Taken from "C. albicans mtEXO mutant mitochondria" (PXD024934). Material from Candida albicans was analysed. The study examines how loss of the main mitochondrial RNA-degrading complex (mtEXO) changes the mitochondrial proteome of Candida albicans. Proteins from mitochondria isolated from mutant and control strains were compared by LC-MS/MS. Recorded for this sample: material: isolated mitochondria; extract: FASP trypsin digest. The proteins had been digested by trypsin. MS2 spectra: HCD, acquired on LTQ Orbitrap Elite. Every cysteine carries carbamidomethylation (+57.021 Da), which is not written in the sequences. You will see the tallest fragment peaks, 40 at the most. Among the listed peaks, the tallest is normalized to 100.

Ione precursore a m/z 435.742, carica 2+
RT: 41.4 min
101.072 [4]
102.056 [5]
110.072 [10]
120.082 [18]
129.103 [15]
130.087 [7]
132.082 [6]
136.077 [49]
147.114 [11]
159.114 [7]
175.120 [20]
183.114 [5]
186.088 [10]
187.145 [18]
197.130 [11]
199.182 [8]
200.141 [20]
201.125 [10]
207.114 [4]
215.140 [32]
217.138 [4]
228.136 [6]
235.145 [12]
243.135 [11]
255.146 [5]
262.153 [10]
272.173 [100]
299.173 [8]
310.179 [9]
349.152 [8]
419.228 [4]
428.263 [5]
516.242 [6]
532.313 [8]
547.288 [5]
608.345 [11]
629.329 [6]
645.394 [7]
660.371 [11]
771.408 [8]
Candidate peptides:
#1 VYANLYK (very high)
Modified residues: none
Elemental formula: C42H63N9O11
Bond coverage: 4 of 6
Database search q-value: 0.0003
Source protein: Mitochondrial thiamine pyrophosphate carrier 1 (ANT1, Q5AAQ7)
Protein positions: 122-128
Protein's organism: Candida albicans
Order not fixed by the main ion series: A3-L5
Explained peaks: 136.077 = immonium Y, 129.103 = y1-H2O+, 235.145 = a2+, 147.114 = y1+, 608.345 = y5+, 310.179 = y2+, 349.152 = YAN internal, 299.173 = ANL internal, 771.408 = y6+, 130.087 = y1-NH3+